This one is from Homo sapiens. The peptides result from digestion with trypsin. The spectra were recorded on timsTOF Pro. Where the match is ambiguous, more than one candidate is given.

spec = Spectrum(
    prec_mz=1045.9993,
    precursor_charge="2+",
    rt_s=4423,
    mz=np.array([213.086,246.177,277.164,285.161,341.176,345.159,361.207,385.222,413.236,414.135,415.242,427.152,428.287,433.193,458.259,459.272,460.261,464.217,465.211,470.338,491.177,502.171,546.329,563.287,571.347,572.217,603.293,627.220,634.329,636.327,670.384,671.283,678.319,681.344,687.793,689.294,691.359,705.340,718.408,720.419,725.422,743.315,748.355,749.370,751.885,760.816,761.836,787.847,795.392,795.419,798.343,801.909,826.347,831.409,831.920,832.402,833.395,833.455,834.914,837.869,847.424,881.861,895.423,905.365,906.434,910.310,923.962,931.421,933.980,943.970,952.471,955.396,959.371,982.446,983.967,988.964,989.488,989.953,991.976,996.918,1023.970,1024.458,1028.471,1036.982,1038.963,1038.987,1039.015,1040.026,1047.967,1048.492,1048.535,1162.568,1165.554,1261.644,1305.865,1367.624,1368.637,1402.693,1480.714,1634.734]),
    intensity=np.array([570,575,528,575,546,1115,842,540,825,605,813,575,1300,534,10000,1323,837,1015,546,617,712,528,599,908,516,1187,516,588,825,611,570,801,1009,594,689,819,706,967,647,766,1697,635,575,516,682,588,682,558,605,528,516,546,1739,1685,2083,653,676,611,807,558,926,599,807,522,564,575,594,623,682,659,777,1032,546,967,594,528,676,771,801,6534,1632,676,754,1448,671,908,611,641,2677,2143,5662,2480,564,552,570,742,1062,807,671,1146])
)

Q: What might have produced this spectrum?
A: C[Propionamide]ANETVHGVEFDFIPDVK, 0.99

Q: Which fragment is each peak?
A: y4+ at 458.26 | b7+ at 826.35 | parent-H2O++ at 1036.98 | b5-H2O+ at 572.22 | b9+ at 982.45 | y3+ at 361.21 | b6+ at 689.29 | y12+ at 1402.69 | b6-H2O+ at 671.28 | y6+ at 718.41 | y7+ at 833.46 | b13++ at 760.82 | y2+ at 246.18 | y14++ at 801.91 | y5+ at 571.35

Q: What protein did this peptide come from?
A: Phosphoserine aminotransferase (PSAT1, Q9Y617), residues 152 to 169.